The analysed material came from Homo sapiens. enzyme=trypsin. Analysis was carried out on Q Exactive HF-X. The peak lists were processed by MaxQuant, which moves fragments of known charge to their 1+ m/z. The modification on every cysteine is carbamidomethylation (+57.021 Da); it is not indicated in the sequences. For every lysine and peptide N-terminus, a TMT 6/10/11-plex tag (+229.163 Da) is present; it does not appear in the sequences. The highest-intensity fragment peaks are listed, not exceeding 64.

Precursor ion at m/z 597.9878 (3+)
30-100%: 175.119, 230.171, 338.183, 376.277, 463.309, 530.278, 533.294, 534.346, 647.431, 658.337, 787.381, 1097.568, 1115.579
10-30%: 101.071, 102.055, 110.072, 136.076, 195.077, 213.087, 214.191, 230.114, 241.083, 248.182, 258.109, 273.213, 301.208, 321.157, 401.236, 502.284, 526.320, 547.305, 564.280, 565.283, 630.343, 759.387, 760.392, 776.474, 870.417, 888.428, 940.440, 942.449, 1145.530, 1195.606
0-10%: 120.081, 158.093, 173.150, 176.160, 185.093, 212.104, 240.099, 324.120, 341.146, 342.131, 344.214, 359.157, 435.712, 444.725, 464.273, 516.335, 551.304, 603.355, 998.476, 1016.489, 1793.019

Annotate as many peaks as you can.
{"376.277": "y1", "463.309": "y2", "534.346": "y3", "647.431": "y4", "776.474": "y5", "344.214": "b2", "401.236": "b3", "530.278": "b4", "658.337": "b5", "787.381": "b6", "888.428": "b7", "1016.489": "b8", "1145.530": "b9", "516.335": "y3-H2O", "870.417": "b7-H2O", "998.476": "b8-H2O", "502.284": "a4", "630.343": "a5", "759.387": "a6", "212.104": "int TQ-H2O", "230.114": "int TQ", "240.099": "int EQ-H2O", "258.109": "int EQ", "341.146": "int QET-H2O", "359.157": "int QET", "101.071": "immonium Q", "102.055": "immonium E", "230.171": "whole tag"}

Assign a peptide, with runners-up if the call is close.
GGGEQETQELASK
P(correct): 99%